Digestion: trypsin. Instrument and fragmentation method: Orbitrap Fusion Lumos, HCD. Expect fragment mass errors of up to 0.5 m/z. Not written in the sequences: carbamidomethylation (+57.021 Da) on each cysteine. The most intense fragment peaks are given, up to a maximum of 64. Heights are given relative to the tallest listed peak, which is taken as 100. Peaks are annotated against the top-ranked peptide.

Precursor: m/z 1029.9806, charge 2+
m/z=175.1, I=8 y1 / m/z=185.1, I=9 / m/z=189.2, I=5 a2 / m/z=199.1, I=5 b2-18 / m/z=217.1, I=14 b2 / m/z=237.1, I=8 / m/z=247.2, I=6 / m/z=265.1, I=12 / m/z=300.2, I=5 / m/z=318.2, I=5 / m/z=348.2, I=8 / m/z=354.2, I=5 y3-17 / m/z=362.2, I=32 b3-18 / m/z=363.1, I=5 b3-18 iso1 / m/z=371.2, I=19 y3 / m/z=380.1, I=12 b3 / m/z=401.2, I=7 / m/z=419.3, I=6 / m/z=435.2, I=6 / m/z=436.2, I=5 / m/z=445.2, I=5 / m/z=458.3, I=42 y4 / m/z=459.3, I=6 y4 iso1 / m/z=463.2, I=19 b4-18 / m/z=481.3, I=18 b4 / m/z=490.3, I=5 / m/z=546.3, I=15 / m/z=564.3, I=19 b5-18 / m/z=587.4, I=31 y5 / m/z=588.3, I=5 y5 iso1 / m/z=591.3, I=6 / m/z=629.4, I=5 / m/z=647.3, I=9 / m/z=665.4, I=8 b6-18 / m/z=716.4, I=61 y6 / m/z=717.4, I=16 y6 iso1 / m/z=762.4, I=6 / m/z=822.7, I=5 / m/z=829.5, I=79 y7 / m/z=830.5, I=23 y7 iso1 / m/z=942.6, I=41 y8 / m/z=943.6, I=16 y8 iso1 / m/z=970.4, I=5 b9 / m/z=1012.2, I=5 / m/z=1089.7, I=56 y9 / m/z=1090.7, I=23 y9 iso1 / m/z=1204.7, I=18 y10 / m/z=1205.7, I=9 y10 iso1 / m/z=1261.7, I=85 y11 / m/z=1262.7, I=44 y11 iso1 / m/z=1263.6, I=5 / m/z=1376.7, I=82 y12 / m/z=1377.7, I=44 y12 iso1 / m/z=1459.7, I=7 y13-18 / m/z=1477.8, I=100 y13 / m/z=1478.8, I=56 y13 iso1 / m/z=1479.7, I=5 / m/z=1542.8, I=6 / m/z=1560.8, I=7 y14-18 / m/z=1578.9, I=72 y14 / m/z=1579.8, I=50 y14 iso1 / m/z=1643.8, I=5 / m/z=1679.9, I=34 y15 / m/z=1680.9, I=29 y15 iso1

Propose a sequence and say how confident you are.
DTYTTTDGDFIIEESPVR - high

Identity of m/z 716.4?
The peak at m/z 716.4 is the ion y6, which here means the last 6 residues (EESPVR), charge 1+.

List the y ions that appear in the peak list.
y1, y3, y4, y5, y6, y7, y8, y9, y10, y11, y12, y13, y14 and y15.

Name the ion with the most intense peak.
Identity of m/z 1477.8: y13 - the last 13 residues (TDGDFIIEESPVR), charge 1+.